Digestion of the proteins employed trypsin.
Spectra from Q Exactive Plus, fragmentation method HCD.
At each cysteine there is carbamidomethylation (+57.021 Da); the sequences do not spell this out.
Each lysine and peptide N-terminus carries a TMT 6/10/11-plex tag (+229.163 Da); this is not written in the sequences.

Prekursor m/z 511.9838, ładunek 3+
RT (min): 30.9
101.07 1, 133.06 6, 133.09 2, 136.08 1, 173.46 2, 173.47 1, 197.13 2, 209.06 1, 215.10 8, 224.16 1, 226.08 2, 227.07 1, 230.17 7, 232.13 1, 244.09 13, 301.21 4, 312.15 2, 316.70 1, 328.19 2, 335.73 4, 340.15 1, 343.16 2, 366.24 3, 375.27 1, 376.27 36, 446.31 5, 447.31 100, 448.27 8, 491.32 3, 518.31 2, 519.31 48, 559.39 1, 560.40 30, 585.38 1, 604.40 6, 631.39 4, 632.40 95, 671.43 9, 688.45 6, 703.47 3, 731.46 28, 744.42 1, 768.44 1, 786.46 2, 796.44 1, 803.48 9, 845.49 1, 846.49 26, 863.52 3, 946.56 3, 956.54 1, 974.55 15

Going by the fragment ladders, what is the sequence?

The precursor has m/z 511.9838 and charge 3+, which gives a neutral mass of 1532.930 Da.

Series: y; read from: C-terminus; start: water plus a proton (19.018):
y1 376.27: +357.25 = K(+229.16)
y2 447.31: +71.04 = A
y3 560.40: +113.09 = L/I
y4 688.45: +128.05 = Q
y5 803.48: +115.03 = D
The last y ion falls 730.46 short of MH+, which corresponds to a gap, left open

Reading the b ions from the N-terminus, with a proton (1.007) as the start:
b1 301.21: +300.20 = A with the terminal +229.16
b2 448.27: +147.06 = F
b3 519.31: +71.04 = A
b4 632.40: +113.09 = L/I
b5 731.46: +99.06 = V
b6 846.49: +115.03 = D
b7 974.55: +128.06 = Q
Between the last b ion and the whole peptide (MH+ - H2O): 541.38 = a gap, left open

Peptide: AFALVDQLAK | calculated mass: 1532.933 Da. The mass differences alone cannot distinguish L from I.

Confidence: 0.99
Interpreted peaks: y2 (447.31), b4 (632.40), b3 (519.31), y1 (376.27), y3 (560.40), b5 (731.46), b6 (846.49), b7 (974.55), internal DQ (244.09), y4-NH3 (671.43), y5 (803.48), b2 (448.27), internal VD (215.10), tag ion (230.17), y4 (688.45), a4 (604.40), b1 (301.21), a7 (946.56), a3 (491.32), a5 (703.47), y5-NH3 (786.46), internal VDQ (343.16), internal LVD (328.19), immonium Q (101.07), b7-H2O (956.54), y2^2 (224.16)